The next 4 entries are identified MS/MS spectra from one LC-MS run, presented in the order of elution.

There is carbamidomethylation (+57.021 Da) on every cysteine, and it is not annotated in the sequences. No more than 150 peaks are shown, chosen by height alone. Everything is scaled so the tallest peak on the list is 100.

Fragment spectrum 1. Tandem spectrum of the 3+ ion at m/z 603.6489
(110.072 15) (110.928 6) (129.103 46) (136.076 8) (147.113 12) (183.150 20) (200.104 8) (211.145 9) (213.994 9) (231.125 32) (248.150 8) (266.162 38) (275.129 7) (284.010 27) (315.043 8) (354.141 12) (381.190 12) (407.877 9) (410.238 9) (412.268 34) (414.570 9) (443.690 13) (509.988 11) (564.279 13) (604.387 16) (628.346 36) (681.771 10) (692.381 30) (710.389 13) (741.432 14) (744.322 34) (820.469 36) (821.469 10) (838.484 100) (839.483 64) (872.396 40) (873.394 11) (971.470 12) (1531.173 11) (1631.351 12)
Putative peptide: KHYEDAQVPLTN[+0.9840]HKK
Posterior probability: 99%
Mods: deamidation on N12 | Explained intensity: 76% | Taxon: Homo sapiens | Residues the ladder does not order: K1-H2, Y3-A6, T11-N12, H13-K14
Fragment assignments: 838.484 y7, 839.483 y7 M+1, 129.103 y1-H2O, 872.396 b7, 266.162 b2, 628.346 y5, 820.469 y7-H2O, 412.268 y3, 744.322 b6, 692.381 int. PLTN[+0.9840]HK, 183.150 int. PL-CO, 110.072 imm. H, 741.432 y6, 564.279 int. PLTN[+0.9840]H, 354.141 int. TN[+0.9840]H, 381.190 int. N[+0.9840]HK, 971.470 b8, 147.113 y1, 873.394 b7 M+1, 821.469 y7-H2O M+1, 211.145 int. PL, 136.076 imm. Y, 200.104 int. AQ, 248.150 b2-H2O

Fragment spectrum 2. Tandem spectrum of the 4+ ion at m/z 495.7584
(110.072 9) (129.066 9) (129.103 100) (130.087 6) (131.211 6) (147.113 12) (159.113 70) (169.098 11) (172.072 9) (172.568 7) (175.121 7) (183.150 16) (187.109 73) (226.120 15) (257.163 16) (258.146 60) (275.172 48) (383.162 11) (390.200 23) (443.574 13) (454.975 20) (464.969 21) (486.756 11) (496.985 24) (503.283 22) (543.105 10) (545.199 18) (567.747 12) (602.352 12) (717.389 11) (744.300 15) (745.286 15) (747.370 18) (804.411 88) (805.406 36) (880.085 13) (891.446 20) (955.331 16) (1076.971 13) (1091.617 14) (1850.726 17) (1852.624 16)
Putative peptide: [+43.0058]-VYELQASRVSSDVIDQK
Posterior probability: 99%
Mods: carbamylation on the N-terminus | Explained intensity: 44% | Taxon: Homo sapiens | Residues the ladder does not order: V1-A6, S7-V9, S11-D12
Fragment assignments: 129.103 y1-H2O, 804.411 y7, 258.146 y2-NH3, 275.172 y2, 390.200 y3, 503.283 y4, 891.446 y8, 747.370 b6, 257.163 y2-H2O, 147.113 y1, 602.352 y5, 130.087 y1-NH3

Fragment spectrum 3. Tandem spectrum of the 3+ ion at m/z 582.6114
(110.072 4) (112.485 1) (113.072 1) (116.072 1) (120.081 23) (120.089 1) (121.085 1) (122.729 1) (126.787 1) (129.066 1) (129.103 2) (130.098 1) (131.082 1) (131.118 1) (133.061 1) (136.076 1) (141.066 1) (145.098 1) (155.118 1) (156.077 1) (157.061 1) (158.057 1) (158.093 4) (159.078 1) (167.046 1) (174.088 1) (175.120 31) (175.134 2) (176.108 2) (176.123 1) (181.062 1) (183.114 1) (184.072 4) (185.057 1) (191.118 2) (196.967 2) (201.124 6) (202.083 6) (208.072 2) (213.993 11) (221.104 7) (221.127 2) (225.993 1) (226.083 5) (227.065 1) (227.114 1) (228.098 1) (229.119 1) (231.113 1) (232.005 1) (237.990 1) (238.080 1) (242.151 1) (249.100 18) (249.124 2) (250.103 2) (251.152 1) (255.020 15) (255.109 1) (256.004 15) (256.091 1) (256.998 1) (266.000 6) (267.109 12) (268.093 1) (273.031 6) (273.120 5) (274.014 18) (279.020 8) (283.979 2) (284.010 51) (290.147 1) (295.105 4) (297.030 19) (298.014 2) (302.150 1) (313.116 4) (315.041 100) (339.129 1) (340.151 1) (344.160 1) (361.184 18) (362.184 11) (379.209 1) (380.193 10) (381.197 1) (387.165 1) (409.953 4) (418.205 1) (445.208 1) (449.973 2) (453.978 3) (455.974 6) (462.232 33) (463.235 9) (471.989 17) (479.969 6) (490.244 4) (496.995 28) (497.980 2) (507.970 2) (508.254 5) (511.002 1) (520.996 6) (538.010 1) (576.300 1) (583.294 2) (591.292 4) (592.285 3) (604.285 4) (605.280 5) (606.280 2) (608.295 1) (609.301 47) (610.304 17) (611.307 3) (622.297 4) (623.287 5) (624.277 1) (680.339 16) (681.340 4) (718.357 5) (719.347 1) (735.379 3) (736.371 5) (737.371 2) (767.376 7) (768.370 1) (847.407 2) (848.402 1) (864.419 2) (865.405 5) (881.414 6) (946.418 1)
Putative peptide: EHLQN[+0.9840]LENSAFTADR
Posterior probability: 85%
Not ruled out: EHLQNLENSAFTADR as its M+1 isotope - 10%
Either deamidation, or the instrument picked a heavier isotope.
Mods: deamidation on N5 | Explained intensity: 39% | Taxon: Homo sapiens | Residues the ladder does not order: E1-H2, N5-L6
Fragment assignments (best match): 609.301 y5, 462.232 y4, 175.120 y1, 120.081 imm. F, 361.184 y3, 249.100 b2-H2O, 610.304 y5 M+1, 680.339 y6, 267.109 b2, 380.193 b3, 463.235 y4 M+1, 767.376 y7, 881.414 y8, 865.405 b7, 736.371 b6, 273.120 y2-NH3, 508.254 b4, 718.357 b6-H2O, 158.093 y1-NH3, 681.340 y6 M+1, 591.292 y5-H2O, 490.244 b4-H2O, 110.072 imm. H, 611.307 y5 M+2, 737.371 b6 M+1, 250.103 b2-H2O M+1, 121.085 imm. F M+1, 290.147 y2, 381.197 b3 M+1, 445.208 y4-NH3, 379.209 int. HLQ, 344.160 y3-NH3, 176.123 y1 M+1

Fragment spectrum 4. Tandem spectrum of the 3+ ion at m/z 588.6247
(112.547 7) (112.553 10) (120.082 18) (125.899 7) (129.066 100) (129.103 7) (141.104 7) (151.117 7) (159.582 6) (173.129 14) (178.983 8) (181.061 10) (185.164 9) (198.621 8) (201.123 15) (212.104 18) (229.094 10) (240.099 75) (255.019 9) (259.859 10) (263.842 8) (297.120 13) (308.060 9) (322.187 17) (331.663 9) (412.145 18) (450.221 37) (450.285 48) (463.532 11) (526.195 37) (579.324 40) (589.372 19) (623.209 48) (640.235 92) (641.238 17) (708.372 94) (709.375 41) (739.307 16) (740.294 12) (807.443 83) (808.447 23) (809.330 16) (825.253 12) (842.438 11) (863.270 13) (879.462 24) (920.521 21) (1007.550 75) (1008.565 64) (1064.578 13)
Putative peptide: [+42.0106]-SQGDNNVSLVEEFRK
Posterior probability: 90%
Mods: acetylation on the N-terminus | Explained intensity: 59% | Taxon: Homo sapiens | Residues the ladder does not order: S1-V7, F13-K15
Fragment assignments: 708.372 y5, 640.235 b6-H2O, 807.443 y6, 1007.550 y8, 240.099 b2-H2O, 450.285 y3, 709.375 y5 M+1, 579.324 y4, 526.195 b5-H2O, 808.447 y6 M+1, 920.521 y7, 412.145 b4-H2O, 120.082 imm. F, 641.238 b6-H2O M+1, 739.307 b7-H2O, 201.123 int. SL, 173.129 int. SL-CO, 297.120 b3-H2O, 740.294 b7-NH3, 229.094 int. NN, 129.103 y1-H2O

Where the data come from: The origin of the sample is Homo sapiens. The sample was digested using trypsin. Note that fragmentation was by HCD.